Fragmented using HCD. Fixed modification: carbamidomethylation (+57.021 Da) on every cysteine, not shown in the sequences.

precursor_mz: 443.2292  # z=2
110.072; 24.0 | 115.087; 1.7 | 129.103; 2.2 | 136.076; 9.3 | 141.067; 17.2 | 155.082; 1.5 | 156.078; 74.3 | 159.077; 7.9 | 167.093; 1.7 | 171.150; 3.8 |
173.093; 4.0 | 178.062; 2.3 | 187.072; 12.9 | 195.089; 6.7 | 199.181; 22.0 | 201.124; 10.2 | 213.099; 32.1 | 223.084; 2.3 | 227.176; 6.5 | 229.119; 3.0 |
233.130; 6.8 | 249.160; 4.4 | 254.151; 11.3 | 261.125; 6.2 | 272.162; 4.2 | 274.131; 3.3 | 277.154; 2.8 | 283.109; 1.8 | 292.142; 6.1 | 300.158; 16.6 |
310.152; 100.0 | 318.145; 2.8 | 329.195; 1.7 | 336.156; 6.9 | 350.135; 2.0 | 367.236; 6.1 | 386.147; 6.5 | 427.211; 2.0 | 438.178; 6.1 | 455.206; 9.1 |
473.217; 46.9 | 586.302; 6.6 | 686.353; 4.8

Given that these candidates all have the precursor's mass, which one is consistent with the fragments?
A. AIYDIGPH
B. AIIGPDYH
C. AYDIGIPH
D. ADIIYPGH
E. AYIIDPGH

D: ADIIYPGH. Matches among the b and y ions: 2 for A, 1 for B, 2 for C, 7 for D and 3 for E.

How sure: high
Matched peaks: 156.078 (y1) | 213.099 (y2) | 310.152 (y3) | 473.217 (y4) | 586.302 (y5) | 187.072 (b2) | 300.158 (b3) | 195.089 (y2-H2O) | 292.142 (y3-H2O) | 455.206 (y4-H2O) | 159.077 (a2) | 272.162 (a3) | 155.082 (internal PG) | 199.181 (internal II-CO) | 201.124 (internal DI-CO) | 227.176 (internal II) | 229.119 (internal DI) | 233.130 (internal YP-CO) | 249.160 (internal IY-CO) | 261.125 (internal YP) | 277.154 (internal IY) | 318.145 (internal YPG) | 110.072 (H immonium) | 136.076 (Y immonium)